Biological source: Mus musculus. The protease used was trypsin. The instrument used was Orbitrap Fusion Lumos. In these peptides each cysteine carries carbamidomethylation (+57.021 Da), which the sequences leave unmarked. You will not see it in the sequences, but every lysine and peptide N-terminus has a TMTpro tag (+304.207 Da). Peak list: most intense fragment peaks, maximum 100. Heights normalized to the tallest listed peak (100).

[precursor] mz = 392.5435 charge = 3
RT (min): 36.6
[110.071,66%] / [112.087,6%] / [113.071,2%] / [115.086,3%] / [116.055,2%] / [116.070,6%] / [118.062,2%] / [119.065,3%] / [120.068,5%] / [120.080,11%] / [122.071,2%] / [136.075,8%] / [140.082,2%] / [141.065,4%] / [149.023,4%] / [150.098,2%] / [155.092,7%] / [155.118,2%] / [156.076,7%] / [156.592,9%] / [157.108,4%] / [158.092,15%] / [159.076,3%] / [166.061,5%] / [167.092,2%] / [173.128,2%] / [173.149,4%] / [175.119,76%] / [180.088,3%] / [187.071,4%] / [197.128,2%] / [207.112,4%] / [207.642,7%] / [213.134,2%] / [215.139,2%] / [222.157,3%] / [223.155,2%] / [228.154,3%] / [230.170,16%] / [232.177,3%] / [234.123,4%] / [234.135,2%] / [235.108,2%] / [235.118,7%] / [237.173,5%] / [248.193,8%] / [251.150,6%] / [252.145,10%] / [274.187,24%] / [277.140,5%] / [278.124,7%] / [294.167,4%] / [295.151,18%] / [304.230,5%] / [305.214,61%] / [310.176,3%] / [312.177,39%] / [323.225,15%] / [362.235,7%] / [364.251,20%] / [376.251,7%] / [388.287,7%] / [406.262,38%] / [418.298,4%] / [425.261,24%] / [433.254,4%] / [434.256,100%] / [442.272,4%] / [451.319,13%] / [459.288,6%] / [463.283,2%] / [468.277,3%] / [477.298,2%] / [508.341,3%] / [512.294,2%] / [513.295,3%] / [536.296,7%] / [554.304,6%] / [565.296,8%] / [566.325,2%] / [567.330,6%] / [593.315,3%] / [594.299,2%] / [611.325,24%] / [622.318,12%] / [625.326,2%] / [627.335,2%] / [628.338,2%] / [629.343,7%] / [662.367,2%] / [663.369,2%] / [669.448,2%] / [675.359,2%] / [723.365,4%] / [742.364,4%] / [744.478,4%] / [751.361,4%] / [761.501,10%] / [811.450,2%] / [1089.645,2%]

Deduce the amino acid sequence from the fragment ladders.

With a charge of 3+, the precursor at m/z 392.5435 amounts to 1174.609 Da as a neutral molecule.

y series, read from the C-terminus, starting from water plus a proton (19.018):
y1 175.119: +156.101 = R
y2 312.177: +137.058 = H
y3 425.261: +113.084 = L/I
y4 554.304: +129.043 = E
y5 611.325: +57.021 = G
y6 742.364: +131.039 = M
From the last y ion to the whole peptide (MH+): 433.25 = E with the terminal +304.21

Take a proton (1.007) as the start and read the b series from the N-terminus:
b1 434.256: +433.249 = E with the terminal +304.21
b2 565.296: +131.040 = M
b3 622.318: +57.022 = G
b4 751.361: +129.043 = E
Difference between MH+ less water and the last b ion: 406.24 = a gap, not read here

The sequence assigned to this spectrum is EMGEIHR, and its computed mass is 1174.609 Da. Telling L from I takes more than these masses.

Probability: 0.99
Ions assigned: 110.071 is Imm-H, 112.087 is Imm-R-17, 156.592 is y_2^2, 157.108 is y_1-18, 158.092 is y_1-17, 159.076 is int. GE-28, 175.119 is y_1, 187.071 is int. GE, 213.134 is y_3^2, 223.155 is int. IH-28, 251.150 is int. IH, 294.167 is y_2-18, 295.151 is y_2-17, 305.214 is intact tag, 312.177 is y_2, 406.262 is a_1, 425.261 is y_3, 434.256 is b_1, 536.296 is y_4-18, 554.304 is y_4, 565.296 is b_2, 593.315 is y_5-18, 594.299 is y_5-17, 611.325 is y_5, 622.318 is b_3, 723.365 is a_4, 742.364 is y_6, 751.361 is b_4